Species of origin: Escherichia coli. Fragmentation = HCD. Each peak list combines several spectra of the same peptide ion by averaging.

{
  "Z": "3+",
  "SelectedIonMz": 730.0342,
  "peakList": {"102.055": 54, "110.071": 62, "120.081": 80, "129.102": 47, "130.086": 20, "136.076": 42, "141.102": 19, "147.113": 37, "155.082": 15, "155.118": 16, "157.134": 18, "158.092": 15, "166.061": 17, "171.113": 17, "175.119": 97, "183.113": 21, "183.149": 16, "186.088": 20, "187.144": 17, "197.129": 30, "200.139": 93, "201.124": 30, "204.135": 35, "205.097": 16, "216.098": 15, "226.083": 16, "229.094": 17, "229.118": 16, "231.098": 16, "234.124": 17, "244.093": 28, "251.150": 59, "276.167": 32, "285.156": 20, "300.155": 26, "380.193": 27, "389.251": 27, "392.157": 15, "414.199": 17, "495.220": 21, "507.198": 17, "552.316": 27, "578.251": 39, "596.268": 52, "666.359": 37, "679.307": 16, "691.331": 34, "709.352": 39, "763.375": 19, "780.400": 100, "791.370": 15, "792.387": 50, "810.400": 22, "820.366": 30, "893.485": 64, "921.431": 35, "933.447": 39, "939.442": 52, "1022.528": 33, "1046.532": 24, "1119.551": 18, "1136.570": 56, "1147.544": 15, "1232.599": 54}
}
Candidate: LHEDTLTEINELNNYLTR
Assignment confidence: 0.99
PTMs: none
Molecular formula: C94H150N26O34
Monoisotopic mass: 2187.0808 Da
Protein's organism: Escherichia coli
What each peak is: 175.119 y_1 +R, 276.167 y_2 +T, 389.251 y_3 +L, 552.316 y_4 +Y, 666.359 y_5 +N, 780.400 y_6 +N, 893.485 y_7 +L, 1022.528 y_8 +E, 1136.570 y_9 +N, 251.150 b_2 +LH, 380.193 b_3 +E, 495.220 b_4 +D, 596.268 b_5 +T, 709.352 b_6 +L, 810.400 b_7 +T, 939.442 b_8 +E, 158.092 y_1-NH3, 763.375 y_6-NH3, 1119.551 y_9-NH3, 792.387 b_7-H2O, 921.431 b_8-H2O, 216.098 NE-CO internal, 226.083 NE-H2O internal, 229.094 NN internal, 231.098 TE internal, 244.093 NE internal, 392.157 NNY internal, 102.055 immonium E, 110.071 immonium H, 136.076 immonium Y